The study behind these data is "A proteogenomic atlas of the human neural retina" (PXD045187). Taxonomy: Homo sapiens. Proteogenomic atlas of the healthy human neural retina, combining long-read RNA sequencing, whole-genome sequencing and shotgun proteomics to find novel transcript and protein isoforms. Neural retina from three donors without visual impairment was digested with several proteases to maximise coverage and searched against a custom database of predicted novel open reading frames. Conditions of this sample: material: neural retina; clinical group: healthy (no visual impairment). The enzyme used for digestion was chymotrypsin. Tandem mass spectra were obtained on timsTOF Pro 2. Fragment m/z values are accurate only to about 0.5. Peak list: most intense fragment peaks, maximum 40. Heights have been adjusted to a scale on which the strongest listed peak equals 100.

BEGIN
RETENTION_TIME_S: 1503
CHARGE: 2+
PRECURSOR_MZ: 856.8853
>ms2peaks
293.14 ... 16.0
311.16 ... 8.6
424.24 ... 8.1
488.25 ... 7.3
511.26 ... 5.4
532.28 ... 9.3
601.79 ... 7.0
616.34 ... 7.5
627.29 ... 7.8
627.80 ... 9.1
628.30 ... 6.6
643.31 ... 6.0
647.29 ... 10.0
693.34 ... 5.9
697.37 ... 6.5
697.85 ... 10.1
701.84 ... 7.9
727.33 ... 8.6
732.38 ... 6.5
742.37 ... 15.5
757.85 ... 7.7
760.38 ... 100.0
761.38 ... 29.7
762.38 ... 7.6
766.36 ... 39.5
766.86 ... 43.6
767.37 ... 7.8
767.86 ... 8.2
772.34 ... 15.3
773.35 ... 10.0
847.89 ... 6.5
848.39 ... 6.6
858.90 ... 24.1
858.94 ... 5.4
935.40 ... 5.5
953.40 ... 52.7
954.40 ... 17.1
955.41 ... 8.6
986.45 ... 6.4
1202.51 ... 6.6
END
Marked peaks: 311.16 is y2 +EY, 424.24 is y3 +L, 511.26 is y4 +S, 727.33 is y6 +ES, 953.40 is y8 +PE, 532.28 is b5, 647.29 is b6 +D, 760.38 is b7 +L, 986.45 is b9 +PE, 1202.51 is b11 +ES, 601.79 is b11^2, 701.84 is b13^2 +SL, 766.36 is b14^2 +E, 293.14 is y2-18, 935.40 is y8-18, 742.37 is b7-18, 732.38 is a7, 847.89 is precursor-18^2, 761.38 is b7+i, 954.40 is y8+i
Top candidate: SGKMQDLPEESSLEY
Chance of being right: 0.99
Next best: none in contention
Theoretical neutral mass: 1711.7611 Da
Precursor mass error: -2.9 ppm
Explained intensity: 63%
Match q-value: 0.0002
Order not fixed by the main ion series: S1-Q5, P8-E9, E10-S11